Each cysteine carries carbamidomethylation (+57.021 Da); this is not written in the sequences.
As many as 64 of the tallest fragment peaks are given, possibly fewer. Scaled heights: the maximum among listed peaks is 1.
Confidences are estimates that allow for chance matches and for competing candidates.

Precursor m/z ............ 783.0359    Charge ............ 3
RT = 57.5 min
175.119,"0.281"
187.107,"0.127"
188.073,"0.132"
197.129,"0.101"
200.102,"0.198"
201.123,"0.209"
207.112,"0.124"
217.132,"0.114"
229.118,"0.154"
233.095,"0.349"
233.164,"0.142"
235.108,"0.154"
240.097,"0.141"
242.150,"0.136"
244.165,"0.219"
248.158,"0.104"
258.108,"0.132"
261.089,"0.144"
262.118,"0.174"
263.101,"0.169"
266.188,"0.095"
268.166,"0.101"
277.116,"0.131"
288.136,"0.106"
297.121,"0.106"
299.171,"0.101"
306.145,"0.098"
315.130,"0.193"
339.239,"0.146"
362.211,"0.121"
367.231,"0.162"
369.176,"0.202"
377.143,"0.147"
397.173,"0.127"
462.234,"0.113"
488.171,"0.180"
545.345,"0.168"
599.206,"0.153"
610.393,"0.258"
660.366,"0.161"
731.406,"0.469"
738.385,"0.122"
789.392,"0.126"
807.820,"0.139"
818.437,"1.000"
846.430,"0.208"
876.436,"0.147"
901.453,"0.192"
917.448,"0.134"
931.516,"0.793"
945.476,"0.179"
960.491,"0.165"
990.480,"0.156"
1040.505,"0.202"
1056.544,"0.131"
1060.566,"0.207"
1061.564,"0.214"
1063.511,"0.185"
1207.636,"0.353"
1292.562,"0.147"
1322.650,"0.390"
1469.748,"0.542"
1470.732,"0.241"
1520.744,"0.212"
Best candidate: MEQNFDIFDFELSADEIKR (0.99)
Backbone bonds with an ion: 11 of 18
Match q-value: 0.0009
Source protein: Oxidoreductase, aldo/keto reductase family protein (HMP0721_2384, E6MK48)
Residues: 234-252
Organism: Pseudoramibacter alactolyticus
Marked peaks: 175.12 -> y1 +R, 545.35 -> y4 +EIK, 660.37 -> y5 +D, 731.41 -> y6 +A, 818.44 -> y7 +S, 931.52 -> y8 +L, 1060.57 -> y9 +E, 1207.64 -> y10 +F, 1322.65 -> y11 +D, 1469.75 -> y12 +F, 261.09 -> b2 +ME, 233.10 -> a2, 377.14 -> int(NFD), 1061.56 -> y9 iso1

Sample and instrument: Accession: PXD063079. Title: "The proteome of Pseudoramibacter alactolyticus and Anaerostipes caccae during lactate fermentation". The study's record names Anaerostipes caccae and Pseudoramibacter alactolyticus. Enzyme: trypsin. Which instrument and fragmentation? Q Exactive and HCD.